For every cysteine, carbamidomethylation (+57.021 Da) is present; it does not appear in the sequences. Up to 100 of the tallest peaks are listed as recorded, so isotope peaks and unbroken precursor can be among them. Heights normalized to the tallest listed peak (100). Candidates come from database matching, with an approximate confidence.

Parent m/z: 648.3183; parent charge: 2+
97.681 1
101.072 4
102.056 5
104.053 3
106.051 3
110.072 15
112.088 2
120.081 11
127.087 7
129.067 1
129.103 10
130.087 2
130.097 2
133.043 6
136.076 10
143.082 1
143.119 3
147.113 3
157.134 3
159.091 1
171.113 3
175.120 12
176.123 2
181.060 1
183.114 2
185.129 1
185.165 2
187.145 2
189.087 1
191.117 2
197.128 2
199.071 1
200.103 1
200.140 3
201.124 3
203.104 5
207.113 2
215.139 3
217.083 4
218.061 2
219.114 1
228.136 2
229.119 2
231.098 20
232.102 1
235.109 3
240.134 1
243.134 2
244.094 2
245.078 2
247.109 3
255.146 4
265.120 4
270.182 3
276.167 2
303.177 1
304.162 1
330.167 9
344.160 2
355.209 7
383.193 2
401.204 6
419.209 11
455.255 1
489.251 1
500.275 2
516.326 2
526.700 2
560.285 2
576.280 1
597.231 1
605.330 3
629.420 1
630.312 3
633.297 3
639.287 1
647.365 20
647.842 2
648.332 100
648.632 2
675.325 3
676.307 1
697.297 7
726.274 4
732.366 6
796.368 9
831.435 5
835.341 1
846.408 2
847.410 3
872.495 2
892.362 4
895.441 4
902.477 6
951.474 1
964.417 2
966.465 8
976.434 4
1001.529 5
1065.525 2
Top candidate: TEVAVVYDPM[Oxidation]R [99%]
PTMs: oxidation on M10
Theoretical neutral mass: 1294.6227 Da
Stretches of unproven order: T1-E2, Y7-D8, P9-M10
Assignments: b2+ (231.098); y1+ (175.120); y3+ (419.209); imm Y (136.076); y6+ (796.368); b3+ (330.167); y3-CH4SO+ (355.209); y5+ (697.297); b4+ (401.204); y6-CH4SO+ (732.366); y8-CH4SO+ (902.477); imm E (102.056); a2+ (203.104); y7-CH4SO+ (831.435); y7+ (895.441); imm M (104.053); y5-CH4SO+ (633.297); internal-VAV (270.182); b5+ (500.275); b4-H2O+ (383.193); imm R-NH3 (112.088); y1+ M+1 (176.123); b2+ M+1 (232.102)

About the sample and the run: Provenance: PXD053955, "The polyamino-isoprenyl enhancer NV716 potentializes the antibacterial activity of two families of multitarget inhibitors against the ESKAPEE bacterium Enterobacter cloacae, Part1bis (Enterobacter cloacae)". Sampled organism(s): Enterobacter cloacae. Experimental condition: strain: ATCC 23355; material: cell lysate; extract: streptavidin enrichment of click-labelled proteins. The enzyme used for digestion was trypsin. The instrument in this experiment was Q Exactive Plus. Processing: isotope clusters collapsed and converted to charge 1; other peaks left as measured.